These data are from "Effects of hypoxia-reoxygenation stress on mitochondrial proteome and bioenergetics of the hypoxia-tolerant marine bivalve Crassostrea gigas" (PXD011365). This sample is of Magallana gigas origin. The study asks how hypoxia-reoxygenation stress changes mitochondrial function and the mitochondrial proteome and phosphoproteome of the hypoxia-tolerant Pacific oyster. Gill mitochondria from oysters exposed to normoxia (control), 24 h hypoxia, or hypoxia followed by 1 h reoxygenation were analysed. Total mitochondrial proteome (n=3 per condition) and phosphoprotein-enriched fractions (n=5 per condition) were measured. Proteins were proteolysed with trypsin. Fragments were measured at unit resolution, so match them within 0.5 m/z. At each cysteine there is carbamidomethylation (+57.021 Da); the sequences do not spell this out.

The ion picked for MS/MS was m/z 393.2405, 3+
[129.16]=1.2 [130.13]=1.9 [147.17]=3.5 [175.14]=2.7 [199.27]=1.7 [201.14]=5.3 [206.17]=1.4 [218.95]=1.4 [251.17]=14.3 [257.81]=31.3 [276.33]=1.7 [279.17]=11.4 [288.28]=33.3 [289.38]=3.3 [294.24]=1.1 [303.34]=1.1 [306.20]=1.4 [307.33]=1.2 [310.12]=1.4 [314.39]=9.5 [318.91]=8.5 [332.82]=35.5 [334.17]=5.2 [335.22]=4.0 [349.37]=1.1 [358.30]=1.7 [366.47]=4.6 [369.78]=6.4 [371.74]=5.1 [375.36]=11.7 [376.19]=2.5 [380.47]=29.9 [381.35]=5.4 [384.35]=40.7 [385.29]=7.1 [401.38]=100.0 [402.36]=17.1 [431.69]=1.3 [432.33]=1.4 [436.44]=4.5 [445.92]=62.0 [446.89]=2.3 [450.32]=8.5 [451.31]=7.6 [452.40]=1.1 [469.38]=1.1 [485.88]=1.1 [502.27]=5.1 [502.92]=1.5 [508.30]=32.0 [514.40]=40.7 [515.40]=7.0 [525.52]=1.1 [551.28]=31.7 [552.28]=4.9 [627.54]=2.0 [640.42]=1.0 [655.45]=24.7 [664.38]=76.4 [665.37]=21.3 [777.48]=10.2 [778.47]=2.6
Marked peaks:
  175.14 y1 +R
  288.28 y2 +I
  401.38 y3 +L
  201.14 y3++
  514.40 y4 +I
  257.81 y4++
  627.54 y5 +I
  314.39 y5++
  371.74 y6++ +D
  551.28 b5
  664.38 b6 +I
  332.82 b6++
  777.48 b7 +I
  445.92 b8++ +L
  502.27 b9++ +I
  380.47 b7-H2O++
  402.36 y3 13C
  515.40 y4 13C
  552.28 b5 13C
  665.37 b6 13C
  778.47 b7 13C
Match: HQGLDIILIR (high, 99%)
Theoretical neutral mass: 1176.6979 Da
Share of listed intensity explained: 69%
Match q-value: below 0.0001
Neutral mass: 1176.700 Da